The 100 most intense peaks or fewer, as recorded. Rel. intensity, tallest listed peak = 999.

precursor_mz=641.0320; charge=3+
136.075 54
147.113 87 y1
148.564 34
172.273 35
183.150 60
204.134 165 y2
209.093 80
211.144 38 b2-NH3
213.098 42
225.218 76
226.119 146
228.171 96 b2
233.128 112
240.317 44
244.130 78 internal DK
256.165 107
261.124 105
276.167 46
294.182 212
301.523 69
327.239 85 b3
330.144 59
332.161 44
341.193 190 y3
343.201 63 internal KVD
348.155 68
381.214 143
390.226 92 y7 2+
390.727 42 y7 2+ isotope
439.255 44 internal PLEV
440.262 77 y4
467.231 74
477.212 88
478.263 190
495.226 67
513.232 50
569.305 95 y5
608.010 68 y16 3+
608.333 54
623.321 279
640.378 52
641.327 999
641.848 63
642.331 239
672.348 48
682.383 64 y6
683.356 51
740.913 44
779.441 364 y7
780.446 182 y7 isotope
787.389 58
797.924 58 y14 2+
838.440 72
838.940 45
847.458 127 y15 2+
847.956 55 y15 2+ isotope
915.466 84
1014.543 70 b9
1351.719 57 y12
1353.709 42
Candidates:
1. VKVDKSELDKPLEVHGK 0.99
Calculated mass: 1920.0680 Da
Explained intensity: 35%
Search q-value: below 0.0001
Precursor neutral mass: 1920.074 Da

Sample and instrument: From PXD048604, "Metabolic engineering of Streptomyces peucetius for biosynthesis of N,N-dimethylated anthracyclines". The sample originates from Streptomyces peucetius subsp. caesius. The peptides result from digestion with trypsin. For these measurements the instrument was Q Exactive HF and fragmentation was done by HCD.